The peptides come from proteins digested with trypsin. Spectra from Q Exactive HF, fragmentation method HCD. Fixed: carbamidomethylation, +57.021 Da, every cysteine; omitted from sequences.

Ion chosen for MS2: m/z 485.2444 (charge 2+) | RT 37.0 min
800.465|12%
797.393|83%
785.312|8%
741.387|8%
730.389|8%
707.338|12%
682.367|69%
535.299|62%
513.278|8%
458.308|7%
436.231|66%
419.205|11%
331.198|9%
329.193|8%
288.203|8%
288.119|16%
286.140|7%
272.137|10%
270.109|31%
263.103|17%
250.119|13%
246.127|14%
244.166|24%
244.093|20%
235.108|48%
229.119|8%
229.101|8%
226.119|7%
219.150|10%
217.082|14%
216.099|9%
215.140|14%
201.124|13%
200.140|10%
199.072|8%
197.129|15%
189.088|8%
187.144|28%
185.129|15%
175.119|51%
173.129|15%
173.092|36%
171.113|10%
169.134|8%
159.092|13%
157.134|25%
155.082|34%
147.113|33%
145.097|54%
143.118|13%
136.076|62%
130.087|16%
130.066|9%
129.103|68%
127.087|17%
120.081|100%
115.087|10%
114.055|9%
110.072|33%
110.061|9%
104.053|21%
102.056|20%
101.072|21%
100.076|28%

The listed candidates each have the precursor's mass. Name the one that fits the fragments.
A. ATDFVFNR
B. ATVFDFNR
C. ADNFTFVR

It is A, ATDFVFNR. Matches among the b and y ions: 7 for A, 4 for B and 1 for C.

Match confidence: confident
Peak assignments: {"120.08": "F immonium", "145.10": "a2", "155.08": "b2-H2O", "173.09": "b2", "175.12": "y1", "189.09": "int TD-CO", "199.07": "int TD-H2O", "217.08": "int TD", "235.11": "int DF-CO", "263.10": "int DF", "270.11": "b3-H2O", "272.14": "y2-NH3", "288.12": "b3", "419.21": "y3-NH3", "436.23": "y3", "535.30": "y4", "682.37": "y5", "797.39": "y6"}